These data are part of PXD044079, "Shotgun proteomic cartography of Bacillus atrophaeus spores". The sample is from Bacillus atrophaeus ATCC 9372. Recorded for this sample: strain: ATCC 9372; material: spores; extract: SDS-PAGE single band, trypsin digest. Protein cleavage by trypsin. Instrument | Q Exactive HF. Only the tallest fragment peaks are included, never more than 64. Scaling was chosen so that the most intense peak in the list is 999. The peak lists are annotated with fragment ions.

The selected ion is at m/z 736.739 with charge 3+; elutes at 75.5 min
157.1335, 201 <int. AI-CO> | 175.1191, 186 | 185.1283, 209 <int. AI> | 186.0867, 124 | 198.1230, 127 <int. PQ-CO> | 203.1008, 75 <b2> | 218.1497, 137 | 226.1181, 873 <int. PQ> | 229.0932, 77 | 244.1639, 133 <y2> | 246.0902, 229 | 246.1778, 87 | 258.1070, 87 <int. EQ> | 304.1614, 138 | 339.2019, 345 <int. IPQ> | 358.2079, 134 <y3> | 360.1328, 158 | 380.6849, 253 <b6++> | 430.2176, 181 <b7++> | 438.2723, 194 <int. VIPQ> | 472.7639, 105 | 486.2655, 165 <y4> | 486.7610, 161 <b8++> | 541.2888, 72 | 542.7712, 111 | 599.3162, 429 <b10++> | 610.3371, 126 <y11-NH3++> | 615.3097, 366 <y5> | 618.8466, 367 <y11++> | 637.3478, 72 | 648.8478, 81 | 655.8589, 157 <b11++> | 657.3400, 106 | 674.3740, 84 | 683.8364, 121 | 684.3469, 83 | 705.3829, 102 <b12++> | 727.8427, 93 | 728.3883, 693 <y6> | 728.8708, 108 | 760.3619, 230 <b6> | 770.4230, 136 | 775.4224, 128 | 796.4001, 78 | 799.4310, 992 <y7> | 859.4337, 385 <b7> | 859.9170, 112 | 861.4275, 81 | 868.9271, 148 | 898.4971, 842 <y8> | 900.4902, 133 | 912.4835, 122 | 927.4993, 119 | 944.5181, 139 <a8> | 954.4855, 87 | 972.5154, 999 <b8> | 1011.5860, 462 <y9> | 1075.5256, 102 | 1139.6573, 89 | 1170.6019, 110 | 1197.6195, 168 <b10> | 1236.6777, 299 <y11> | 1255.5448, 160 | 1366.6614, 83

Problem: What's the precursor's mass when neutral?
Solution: (m/z − 1.00728) × 3 = 2207.195 Da.

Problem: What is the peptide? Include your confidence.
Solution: TTKYEHVIPQIVAIEQNPK, probability 99%

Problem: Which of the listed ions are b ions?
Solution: b2, b6, b7, b8, b10, b11 and b12.

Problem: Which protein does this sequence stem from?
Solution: TepA (BATR1942_06200, A0ABM5LWH2), residues 64 to 82.